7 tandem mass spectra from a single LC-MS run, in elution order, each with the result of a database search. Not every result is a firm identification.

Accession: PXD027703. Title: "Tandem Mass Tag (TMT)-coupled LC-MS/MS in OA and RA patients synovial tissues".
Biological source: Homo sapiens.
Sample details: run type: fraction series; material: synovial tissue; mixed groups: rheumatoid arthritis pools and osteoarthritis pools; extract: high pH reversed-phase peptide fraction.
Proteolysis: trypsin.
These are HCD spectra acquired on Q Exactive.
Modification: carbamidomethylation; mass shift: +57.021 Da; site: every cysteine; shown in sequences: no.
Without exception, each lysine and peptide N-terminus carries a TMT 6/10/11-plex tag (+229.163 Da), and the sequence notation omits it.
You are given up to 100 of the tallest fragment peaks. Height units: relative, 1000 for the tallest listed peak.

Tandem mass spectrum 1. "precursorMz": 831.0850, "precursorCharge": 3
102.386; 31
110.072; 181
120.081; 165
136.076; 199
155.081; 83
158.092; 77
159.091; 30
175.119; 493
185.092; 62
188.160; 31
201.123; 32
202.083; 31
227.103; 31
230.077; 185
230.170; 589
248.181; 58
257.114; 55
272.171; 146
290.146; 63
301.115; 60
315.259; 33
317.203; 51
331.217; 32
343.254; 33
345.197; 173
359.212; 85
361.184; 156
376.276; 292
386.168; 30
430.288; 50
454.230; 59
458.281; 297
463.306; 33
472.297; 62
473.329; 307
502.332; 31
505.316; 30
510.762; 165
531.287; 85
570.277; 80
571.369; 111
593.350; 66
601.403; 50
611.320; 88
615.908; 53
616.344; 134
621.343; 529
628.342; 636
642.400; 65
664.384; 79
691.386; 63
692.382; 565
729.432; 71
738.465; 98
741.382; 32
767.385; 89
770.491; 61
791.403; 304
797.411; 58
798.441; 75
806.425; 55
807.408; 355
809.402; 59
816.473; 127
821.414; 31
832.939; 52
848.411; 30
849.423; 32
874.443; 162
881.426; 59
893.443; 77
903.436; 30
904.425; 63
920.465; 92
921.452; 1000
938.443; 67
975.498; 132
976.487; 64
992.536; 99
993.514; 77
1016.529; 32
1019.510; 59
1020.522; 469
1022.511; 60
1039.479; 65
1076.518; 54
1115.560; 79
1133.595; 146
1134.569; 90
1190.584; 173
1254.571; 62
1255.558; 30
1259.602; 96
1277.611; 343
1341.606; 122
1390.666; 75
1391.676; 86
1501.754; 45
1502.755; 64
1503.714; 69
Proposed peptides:
  ELVASSPEM[+15.9949]GQ[+0.9840]DFDHVTLLR isolated at M+1 [toss-up]
  ELVASSPEM[+15.9949]GQDFDHVTLLR isolated at M+2 [long shot]
The 1 Da shift has two readings: isotope or deamidation.
Peak assignments under the best match:
| m/z | ion |
|---|---|
| 175.119 | y1 |
| 502.332 | y4 |
| 601.403 | y5 |
| 738.465 | y6 |
| 881.426 | y15 2+ |
| 359.212 | b1 |
| 472.297 | b2 |
| 571.369 | b3 |
| 642.400 | b4 |
| 729.432 | b5 |
| 816.473 | b6 |
| 158.092 | y1-NH3 |
| 798.441 | b6-H2O |
| 331.217 | a1 |
| 110.072 | imm. H |
| 120.081 | imm. F |
| 230.170 | tag ion |

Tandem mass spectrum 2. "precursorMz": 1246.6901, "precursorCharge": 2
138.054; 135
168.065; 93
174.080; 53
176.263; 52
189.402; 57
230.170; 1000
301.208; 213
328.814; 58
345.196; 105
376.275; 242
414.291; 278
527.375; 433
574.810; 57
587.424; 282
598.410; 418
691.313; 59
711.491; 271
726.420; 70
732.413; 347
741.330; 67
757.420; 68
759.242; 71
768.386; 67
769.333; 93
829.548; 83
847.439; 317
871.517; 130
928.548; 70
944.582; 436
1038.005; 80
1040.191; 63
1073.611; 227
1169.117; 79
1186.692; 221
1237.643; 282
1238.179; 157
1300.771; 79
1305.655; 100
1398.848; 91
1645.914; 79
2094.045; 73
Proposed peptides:
  KLEDEILVMDDQNNK isolated at M+1 [near certain]
Share of listed intensity explained: 47%
Bonds covered: 9 of 14
Order taken from the database: L2-E3, L7-V8, M9-D10, Q12-N14
Peak assignments:
| m/z | ion |
|---|---|
| 376.275 | y1 |
| 732.413 | y4 |
| 847.439 | y5 |
| 1305.655 | y9 |
| 587.424 | b1 |
| 829.548 | b3 |
| 944.582 | b4 |
| 1073.611 | b5 |
| 1186.692 | b6 |
| 1398.848 | b8 |
| 230.170 | tag ion |

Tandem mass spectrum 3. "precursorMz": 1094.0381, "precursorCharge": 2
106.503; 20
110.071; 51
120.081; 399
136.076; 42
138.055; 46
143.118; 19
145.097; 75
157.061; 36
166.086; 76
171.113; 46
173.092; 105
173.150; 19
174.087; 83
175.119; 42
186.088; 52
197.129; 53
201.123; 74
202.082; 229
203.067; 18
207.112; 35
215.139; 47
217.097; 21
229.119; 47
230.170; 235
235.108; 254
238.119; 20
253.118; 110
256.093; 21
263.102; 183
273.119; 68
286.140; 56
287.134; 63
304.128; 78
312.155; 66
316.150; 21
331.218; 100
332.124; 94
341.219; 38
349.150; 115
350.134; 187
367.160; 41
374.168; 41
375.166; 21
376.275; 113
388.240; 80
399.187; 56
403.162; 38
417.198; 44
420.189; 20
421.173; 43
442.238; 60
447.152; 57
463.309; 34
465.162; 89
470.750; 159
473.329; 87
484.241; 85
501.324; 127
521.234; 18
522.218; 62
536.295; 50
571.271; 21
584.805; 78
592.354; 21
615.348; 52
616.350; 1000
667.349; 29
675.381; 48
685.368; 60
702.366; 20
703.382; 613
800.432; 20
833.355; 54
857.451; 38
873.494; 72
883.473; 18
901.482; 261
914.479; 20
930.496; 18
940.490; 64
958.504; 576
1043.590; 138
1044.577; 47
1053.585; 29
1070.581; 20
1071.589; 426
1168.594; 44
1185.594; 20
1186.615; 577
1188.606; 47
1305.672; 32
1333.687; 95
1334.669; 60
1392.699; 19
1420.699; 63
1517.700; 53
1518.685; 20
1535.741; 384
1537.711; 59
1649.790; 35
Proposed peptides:
  TGLDSPTGIDFSDITANSF [near certain]
Share of listed intensity explained: 78%
Bonds covered: 15 of 18
Order taken from the database: S12-D13, I14-A16
Peak assignments:
| m/z | ion |
|---|---|
| 166.086 | y1 |
| 253.118 | y2 |
| 367.160 | y3 |
| 331.218 | b1 |
| 388.240 | b2 |
| 501.324 | b3 |
| 616.350 | b4 |
| 703.382 | b5 |
| 800.432 | b6 |
| 901.482 | b7 |
| 958.504 | b8 |
| 1071.589 | b9 |
| 1186.615 | b10 |
| 1333.687 | b11 |
| 1535.741 | b13 |
| 235.108 | y2-H2O |
| 349.150 | y3-H2O |
| 350.134 | y3-NH3 |
| 420.189 | y4-H2O |
| 421.173 | y4-NH3 |
| 521.234 | y5-H2O |
| 522.218 | y5-NH3 |
| 685.368 | b5-H2O |
| 883.473 | b7-H2O |
| 940.490 | b8-H2O |
| 1053.585 | b9-H2O |
| 1168.594 | b10-H2O |
| 473.329 | a3 |
| 1043.590 | a9 |
| 143.118 | internal GL-CO |
| 145.097 | internal TA-CO |
| 171.113 | internal GL |
| 173.092 | internal TA |
| 174.087 | internal NS-CO |
| 186.088 | internal AN |
| 197.129 | internal IT-H2O |
| 201.123 | internal LD-CO |
| 202.082 | internal NS |
| 203.067 | internal DS |
| 215.139 | internal IT |
| 229.119 | internal LD |
| 263.102 | internal DF |
| 273.119 | internal ANS |
| 286.140 | internal GLD |
| 287.134 | internal TAN |
| 316.150 | internal LDS |
| 374.168 | internal TANS |
| 417.198 | internal SDIT |
| 465.162 | internal DFSD |
| 484.241 | internal PTGID |
| 120.081 | imm. F |
| 230.170 | tag ion |

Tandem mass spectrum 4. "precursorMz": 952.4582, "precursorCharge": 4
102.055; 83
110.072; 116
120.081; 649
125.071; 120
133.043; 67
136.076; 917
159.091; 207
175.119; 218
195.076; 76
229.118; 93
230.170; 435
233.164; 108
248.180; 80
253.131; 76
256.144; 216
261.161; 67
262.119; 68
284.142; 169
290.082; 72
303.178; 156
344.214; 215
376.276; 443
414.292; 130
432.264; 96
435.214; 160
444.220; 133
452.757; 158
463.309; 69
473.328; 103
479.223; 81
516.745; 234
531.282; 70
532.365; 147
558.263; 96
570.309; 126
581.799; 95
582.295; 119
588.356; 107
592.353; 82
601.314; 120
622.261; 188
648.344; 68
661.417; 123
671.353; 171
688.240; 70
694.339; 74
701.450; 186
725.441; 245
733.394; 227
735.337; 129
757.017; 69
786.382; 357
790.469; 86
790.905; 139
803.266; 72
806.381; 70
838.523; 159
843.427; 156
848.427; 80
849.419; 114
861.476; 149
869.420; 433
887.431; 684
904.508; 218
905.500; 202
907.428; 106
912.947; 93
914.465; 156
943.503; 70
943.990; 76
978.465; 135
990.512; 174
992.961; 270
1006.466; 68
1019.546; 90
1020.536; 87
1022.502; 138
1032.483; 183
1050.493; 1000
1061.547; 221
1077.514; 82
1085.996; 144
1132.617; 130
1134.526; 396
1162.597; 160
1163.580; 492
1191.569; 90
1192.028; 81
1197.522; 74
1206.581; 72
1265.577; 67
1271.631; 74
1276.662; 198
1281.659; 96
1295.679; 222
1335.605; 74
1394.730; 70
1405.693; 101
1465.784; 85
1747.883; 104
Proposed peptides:
  NPETDTYILFNPWCEDDAVYLDNEKER isolated at M+2 [toss-up]
  NPETDTYILFN[+0.9840]PWCEDDAVYLDNEKER isolated at M+1 [toss-up]
The 1 Da shift has two readings: isotope or deamidation.
Peak assignments under the best match:
| m/z | ion |
|---|---|
| 175.119 | y1 |
| 661.417 | y3 |
| 790.469 | y4 |
| 904.508 | y5 |
| 452.757 | y5 2+ |
| 1019.546 | y6 |
| 1132.617 | y7 |
| 1295.679 | y8 |
| 648.344 | y8 2+ |
| 1394.730 | y9 |
| 1465.784 | y10 |
| 733.394 | y10 2+ |
| 790.905 | y11 2+ |
| 848.427 | y12 2+ |
| 912.947 | y13 2+ |
| 992.961 | y14 2+ |
| 1085.996 | y15 2+ |
| 1134.526 | y16 2+ |
| 344.214 | b1 |
| 570.309 | b3 |
| 671.353 | b4 |
| 786.382 | b5 |
| 887.431 | b6 |
| 1050.493 | b7 |
| 1163.580 | b8 |
| 1276.662 | b9 |
| 869.420 | b6-H2O |
| 1032.483 | b7-H2O |
| 1022.502 | a7 |
| 229.118 | internal LD |
| 233.164 | internal LF-CO |
| 261.161 | internal LF |
| 262.119 | internal FN |
| 290.082 | internal CE |
| 688.240 | internal PWCED |
| 803.266 | internal PWCEDD |
| 102.055 | imm. E |
| 120.081 | imm. F |
| 133.043 | imm. C(cam) |
| 136.076 | imm. Y |
| 159.091 | imm. W |
| 230.170 | tag ion |

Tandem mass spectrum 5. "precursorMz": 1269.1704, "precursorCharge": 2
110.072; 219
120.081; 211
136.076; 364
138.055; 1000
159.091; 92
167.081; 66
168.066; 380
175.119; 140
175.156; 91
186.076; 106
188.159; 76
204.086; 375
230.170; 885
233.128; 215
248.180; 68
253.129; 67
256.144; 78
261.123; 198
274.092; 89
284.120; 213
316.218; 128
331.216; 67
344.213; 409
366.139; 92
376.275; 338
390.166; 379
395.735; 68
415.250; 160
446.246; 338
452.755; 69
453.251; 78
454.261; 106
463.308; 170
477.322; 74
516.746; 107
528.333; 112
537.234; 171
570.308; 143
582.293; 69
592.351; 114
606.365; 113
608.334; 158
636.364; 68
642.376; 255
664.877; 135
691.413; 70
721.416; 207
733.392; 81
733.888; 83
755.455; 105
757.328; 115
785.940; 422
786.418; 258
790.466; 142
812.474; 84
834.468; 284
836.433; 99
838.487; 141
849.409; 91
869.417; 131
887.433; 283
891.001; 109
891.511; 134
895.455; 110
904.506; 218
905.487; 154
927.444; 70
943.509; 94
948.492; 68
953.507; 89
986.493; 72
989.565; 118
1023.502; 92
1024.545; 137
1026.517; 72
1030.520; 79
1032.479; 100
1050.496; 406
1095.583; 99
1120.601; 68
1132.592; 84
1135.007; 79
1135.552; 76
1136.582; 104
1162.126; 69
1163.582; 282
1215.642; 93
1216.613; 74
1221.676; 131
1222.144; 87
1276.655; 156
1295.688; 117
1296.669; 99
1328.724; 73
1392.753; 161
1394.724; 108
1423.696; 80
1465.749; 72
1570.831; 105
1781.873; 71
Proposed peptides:
  NALNIGMVEEVLQSSDETK isolated at M+2 [very likely]
Share of listed intensity explained: 17%
Bonds covered: 10 of 18
Order taken from the database: M7-Q13, S14-D16
Peak assignments:
| m/z | ion |
|---|---|
| 376.275 | y1 |
| 477.322 | y2 |
| 606.365 | y3 |
| 895.455 | y6 |
| 344.213 | b1 |
| 415.250 | b2 |
| 528.333 | b3 |
| 642.376 | b4 |
| 755.455 | b5 |
| 812.474 | b6 |
| 316.218 | a1 |
| 230.170 | tag ion |

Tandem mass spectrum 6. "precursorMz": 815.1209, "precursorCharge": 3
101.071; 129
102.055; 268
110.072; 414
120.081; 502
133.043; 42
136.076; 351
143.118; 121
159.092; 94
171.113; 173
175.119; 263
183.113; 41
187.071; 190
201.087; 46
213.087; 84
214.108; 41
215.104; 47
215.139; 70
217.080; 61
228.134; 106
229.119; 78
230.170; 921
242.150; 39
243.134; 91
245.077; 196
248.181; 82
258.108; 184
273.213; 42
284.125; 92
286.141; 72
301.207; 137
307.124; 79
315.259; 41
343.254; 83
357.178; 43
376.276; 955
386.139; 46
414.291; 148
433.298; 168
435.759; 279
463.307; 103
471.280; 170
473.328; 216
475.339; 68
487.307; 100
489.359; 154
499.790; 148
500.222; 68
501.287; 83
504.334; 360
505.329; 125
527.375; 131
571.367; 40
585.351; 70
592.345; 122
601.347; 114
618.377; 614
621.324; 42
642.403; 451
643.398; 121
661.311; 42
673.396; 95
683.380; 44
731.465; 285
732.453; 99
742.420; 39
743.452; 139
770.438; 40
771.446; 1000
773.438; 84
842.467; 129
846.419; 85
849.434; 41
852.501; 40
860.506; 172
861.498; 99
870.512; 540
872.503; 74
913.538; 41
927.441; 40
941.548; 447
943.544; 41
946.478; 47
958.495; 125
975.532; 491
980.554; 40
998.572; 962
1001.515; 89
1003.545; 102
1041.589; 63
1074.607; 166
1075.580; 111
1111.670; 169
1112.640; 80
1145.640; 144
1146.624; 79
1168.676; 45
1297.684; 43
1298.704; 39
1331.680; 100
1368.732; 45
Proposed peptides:
  AILDEVAGLGEAVDELNQK isolated at M+1 [near certain]
Share of listed intensity explained: 63%
Bonds covered: 17 of 18
Order taken from the database: L9-G10
Peak assignments:
| m/z | ion |
|---|---|
| 376.276 | y1 |
| 504.334 | y2 |
| 618.377 | y3 |
| 731.465 | y4 |
| 860.506 | y5 |
| 975.532 | y6 |
| 1074.607 | y7 |
| 1145.640 | y8 |
| 958.495 | y16 2+ |
| 301.207 | b1 |
| 414.291 | b2 |
| 527.375 | b3 |
| 642.403 | b4 |
| 771.446 | b5 |
| 870.512 | b6 |
| 941.548 | b7 |
| 998.572 | b8 |
| 1168.676 | b10 |
| 487.307 | y2-NH3 |
| 601.347 | y3-NH3 |
| 852.501 | b6-H2O |
| 980.554 | b8-H2O |
| 273.213 | a1 |
| 743.452 | a5 |
| 143.118 | internal VA-CO |
| 171.113 | internal VA |
| 187.071 | internal GE |
| 201.087 | internal EA |
| 215.104 | internal VD |
| 215.139 | internal EL-CO |
| 217.080 | internal DE-CO |
| 228.134 | internal LN |
| 229.119 | internal LD |
| 242.150 | internal AGL |
| 243.134 | internal EL |
| 245.077 | internal DE |
| 258.108 | internal GEA |
| 286.141 | internal AVD |
| 357.178 | internal ELN |
| 101.071 | imm. Q |
| 102.055 | imm. E |
| 230.170 | tag ion |

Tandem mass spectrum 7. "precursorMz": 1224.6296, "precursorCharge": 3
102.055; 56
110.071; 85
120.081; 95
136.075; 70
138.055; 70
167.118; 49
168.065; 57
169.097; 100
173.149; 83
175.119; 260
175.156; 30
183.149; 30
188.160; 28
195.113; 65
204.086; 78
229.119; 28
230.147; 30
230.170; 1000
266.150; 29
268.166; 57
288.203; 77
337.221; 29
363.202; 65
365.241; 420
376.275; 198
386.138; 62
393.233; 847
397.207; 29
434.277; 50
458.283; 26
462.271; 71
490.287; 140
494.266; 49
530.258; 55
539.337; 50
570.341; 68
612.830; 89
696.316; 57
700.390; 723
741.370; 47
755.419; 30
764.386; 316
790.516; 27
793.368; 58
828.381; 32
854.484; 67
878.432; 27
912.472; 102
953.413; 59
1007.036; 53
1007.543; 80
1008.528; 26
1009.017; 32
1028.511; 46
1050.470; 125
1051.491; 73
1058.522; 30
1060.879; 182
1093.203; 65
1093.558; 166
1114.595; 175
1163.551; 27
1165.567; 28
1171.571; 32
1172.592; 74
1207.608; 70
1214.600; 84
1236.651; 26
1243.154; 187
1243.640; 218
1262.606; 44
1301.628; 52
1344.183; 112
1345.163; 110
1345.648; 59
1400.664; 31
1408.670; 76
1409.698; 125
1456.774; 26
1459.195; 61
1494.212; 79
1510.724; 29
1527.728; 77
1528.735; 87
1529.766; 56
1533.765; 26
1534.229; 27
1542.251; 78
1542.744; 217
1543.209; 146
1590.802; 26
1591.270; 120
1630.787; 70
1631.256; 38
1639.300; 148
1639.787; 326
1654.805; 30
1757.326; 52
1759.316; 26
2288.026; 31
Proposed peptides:
  YPPPAVESDAADIVFLIDSSEGVRPDGFAHIR isolated at M+2 [near certain]
Share of listed intensity explained: 60%
Bonds covered: 17 of 31
Order taken from the database: P4-A5, S8-D9, A11-D12, I13-V14, F15-L16, I17-D18, S19-E21, G22-R24, P25-D26, G27-H30
Peak assignments:
| m/z | ion |
|---|---|
| 175.119 | y1 |
| 288.203 | y2 |
| 700.390 | y6 |
| 912.472 | y8 |
| 612.830 | y11 2+ |
| 764.386 | y14 2+ |
| 878.432 | y16 2+ |
| 1008.528 | y18 2+ |
| 1114.595 | y20 2+ |
| 1207.608 | y22 2+ |
| 1243.154 | y23 2+ |
| 1344.183 | y25 2+ |
| 1408.670 | y26 2+ |
| 1542.251 | y29 2+ |
| 1028.511 | y29 3+ |
| 1590.802 | y30 2+ |
| 1639.300 | y31 2+ |
| 393.233 | b1 |
| 490.287 | b2 |
| 755.419 | b5 |
| 854.484 | b6 |
| 1510.724 | y14-NH3 |
| 1533.765 | y29-NH3 2+ |
| 1630.787 | y31-NH3 2+ |
| 365.241 | a1 |
| 167.118 | internal PP-CO |
| 169.097 | internal PA |
| 195.113 | internal PP |
| 229.119 | internal VE |
| 266.150 | internal PPA |
| 268.166 | internal PAV |
| 363.202 | internal PPPA |
| 397.207 | internal PAVE |
| 462.271 | internal PPPAV |
| 102.055 | imm. E |
| 110.071 | imm. H |
| 120.081 | imm. F |
| 136.075 | imm. Y |
| 230.170 | tag ion |
| 1542.744 | y29 2+ M+1 |